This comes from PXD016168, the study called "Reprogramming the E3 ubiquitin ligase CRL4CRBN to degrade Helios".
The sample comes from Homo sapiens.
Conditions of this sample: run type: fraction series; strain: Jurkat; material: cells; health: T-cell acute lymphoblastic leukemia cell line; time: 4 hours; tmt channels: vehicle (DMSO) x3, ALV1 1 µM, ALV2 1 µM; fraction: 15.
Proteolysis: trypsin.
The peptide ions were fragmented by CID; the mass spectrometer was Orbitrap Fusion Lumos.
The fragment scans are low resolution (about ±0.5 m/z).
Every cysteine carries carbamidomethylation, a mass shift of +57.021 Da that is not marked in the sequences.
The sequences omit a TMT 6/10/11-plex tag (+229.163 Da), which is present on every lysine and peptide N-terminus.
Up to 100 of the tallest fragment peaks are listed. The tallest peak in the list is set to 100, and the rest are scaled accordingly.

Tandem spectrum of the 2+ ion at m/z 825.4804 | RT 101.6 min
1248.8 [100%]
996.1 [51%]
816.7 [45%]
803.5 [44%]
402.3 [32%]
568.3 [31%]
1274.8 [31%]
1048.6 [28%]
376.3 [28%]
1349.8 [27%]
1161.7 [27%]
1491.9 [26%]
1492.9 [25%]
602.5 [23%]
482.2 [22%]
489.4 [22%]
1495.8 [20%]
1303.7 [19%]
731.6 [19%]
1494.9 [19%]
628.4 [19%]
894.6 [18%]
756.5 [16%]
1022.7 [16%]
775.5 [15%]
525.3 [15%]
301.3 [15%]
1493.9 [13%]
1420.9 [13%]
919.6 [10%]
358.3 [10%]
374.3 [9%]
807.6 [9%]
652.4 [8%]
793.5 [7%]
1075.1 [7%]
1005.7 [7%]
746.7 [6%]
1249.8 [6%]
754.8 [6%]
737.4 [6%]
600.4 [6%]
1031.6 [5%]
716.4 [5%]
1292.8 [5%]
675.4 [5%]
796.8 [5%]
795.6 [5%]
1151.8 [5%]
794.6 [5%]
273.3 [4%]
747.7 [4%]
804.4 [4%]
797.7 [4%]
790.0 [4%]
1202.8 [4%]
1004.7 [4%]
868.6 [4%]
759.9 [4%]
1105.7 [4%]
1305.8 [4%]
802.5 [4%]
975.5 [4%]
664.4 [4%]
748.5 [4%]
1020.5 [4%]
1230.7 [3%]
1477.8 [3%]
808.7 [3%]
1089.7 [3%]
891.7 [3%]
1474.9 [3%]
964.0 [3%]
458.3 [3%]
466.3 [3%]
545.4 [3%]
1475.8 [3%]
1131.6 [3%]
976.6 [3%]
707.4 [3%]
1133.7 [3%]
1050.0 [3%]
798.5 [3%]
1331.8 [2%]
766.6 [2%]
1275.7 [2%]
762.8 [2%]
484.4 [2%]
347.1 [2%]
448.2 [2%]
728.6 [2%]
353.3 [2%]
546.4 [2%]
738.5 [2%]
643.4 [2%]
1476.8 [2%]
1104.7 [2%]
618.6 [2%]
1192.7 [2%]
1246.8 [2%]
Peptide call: ATPEQYQ(deam)ILK (0.99)
Formula: C70[13C]8H126N14[15N]2O22 | Calculated mass: 1648.9442 Da | Mass error: +1.3 ppm | Matched intensity: 51% | Bond coverage: 9 of 9 | Taxon: Homo sapiens | Neutral mass: 1648.946 Da | Order taken from the database: none
Peak assignments: {"y1": 376.3, "y2": 489.4, "y3": 602.5, "y4": 731.6, "y5": 894.6, "y6": 1022.7, "y7": 1151.8, "y8": 1248.8, "y9": 1349.8, "y9^2": 675.4, "b1": 301.3, "b2": 402.3, "b4": 628.4, "b5": 756.5, "b6": 919.6, "b7": 1048.6, "b8": 1161.7, "b9": 1274.8, "y1-H2O": 358.3, "y6-H2O": 1004.7, "y6-NH3": 1005.7, "y8-H2O": 1230.7, "y9-H2O": 1331.8, "b7-NH3": 1031.6, "a1": 273.3, "a2": 374.3, "a4": 600.4, "a9": 1246.8, "prec-H2O^2": 816.7, "y8 iso1": 1249.8, "b9 iso1": 1275.7}